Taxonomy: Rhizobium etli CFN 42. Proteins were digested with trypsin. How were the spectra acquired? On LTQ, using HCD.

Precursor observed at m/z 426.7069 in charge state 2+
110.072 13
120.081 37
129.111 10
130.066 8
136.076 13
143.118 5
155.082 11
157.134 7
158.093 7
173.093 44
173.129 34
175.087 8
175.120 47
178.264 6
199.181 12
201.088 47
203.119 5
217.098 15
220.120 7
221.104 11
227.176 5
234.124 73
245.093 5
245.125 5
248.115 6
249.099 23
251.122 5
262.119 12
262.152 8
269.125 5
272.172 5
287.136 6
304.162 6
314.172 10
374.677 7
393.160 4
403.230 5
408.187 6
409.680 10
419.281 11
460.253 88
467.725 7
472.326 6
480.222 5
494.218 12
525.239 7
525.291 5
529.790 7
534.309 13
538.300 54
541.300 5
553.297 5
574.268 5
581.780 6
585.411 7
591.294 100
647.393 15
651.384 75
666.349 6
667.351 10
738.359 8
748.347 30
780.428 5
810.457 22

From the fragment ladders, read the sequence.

Precursor (2+) at m/z 426.7069: neutral mass 851.399 Da.

Here is the y series, read from the C-terminus and starting from water plus a proton (19.018):
y1 175.120: +156.102 = R
y2 304.162: +129.042 = E
y3 403.230: +99.068 = V
y4 460.253: +57.023 = G
y5 591.294: +131.041 = M
y6 738.359: +147.065 = F
The whole peptide (MH+) lies 114.05 above the last y ion, matching N

Beginning at a proton (1.007), read the b ions from the N-terminus:
b2 262.119: +261.112 = possibly F + N
b3 393.160: +131.041 = M

Peptide: NFMGVER | calculated mass: 851.396 Da.

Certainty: confident, 99%
What each peak is:
- y1, 175.12
- y2, 304.16
- y3, 403.23
- y4, 460.25
- y5, 591.29
- y6, 738.36
- b2, 262.12
- b3, 393.16
- y1-NH3, 158.09
- y2-NH3, 287.14
- y5-NH3, 574.27
- b2-NH3, 245.09
- a2, 234.12
- imm. F, 120.08